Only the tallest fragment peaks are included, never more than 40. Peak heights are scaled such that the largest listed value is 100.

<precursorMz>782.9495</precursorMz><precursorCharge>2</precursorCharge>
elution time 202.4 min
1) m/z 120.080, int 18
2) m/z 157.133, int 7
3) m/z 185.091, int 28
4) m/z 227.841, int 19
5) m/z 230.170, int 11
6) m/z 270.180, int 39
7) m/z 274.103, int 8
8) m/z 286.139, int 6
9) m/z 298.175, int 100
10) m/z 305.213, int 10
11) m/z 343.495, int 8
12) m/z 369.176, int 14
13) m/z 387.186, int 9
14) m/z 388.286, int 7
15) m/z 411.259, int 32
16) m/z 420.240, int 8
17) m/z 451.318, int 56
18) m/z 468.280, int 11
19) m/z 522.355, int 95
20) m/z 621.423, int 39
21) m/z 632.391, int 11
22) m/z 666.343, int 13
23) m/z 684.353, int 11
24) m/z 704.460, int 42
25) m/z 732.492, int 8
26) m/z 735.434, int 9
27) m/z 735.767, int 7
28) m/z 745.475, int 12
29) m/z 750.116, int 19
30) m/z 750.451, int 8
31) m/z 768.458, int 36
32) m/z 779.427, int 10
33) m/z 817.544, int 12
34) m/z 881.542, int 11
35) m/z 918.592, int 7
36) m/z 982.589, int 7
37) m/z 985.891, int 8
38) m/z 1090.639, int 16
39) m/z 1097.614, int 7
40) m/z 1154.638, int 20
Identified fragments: 451.318 (y1 +K(+304.21)) | 522.355 (y2 +A) | 621.423 (y3 +V) | 768.458 (y4 +M(+15.99)) | 881.542 (y5 +I) | 982.589 (y6 +T) | 1097.614 (y7 +D) | 1154.638 (y8 +G) | 185.091 (b2 +(+42.01)-AA) | 298.175 (b3 +I) | 411.259 (b4 +L) | 468.280 (b5 +G) | 684.353 (b7 +DT) | 704.460 (y4-CH4SO) | 750.451 (y4-H2O) | 817.544 (y5-CH4SO) | 918.592 (y6-CH4SO) | 1090.639 (y8-CH4SO) | 666.343 (b7-H2O) | 779.427 (b8-H2O) | 270.180 (a3) | 274.103 (int(GDT)) | 286.139 (int(LGD)) | 387.186 (int(LGDT)) | 305.213 (tag ion)
Sequence: (+42.01)-AAILGDTIM(+15.99)VAK(+304.21)
Chance of being right: 99%
Mods: acetylation on the N-terminus, oxidation on M9 and a TMTpro tag on K12
Elemental formula: C63[13C]7H122N14[15N]2O21S
Error: -1.4 ppm
Matched intensity: 79%
Source protein: Atypical kinase COQ8A, mitochondrial (COQ8A, Q8NI60)
Species: Homo sapiens
Precursor neutral mass: 1563.884 Da

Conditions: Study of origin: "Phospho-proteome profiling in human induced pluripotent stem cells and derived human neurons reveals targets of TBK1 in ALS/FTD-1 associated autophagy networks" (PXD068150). Sample from Homo sapiens. The sample: method: TMTpro 18-plex, Orbitrap HCD MS2. Protease used: trypsin. Precursors were fragmented using HCD.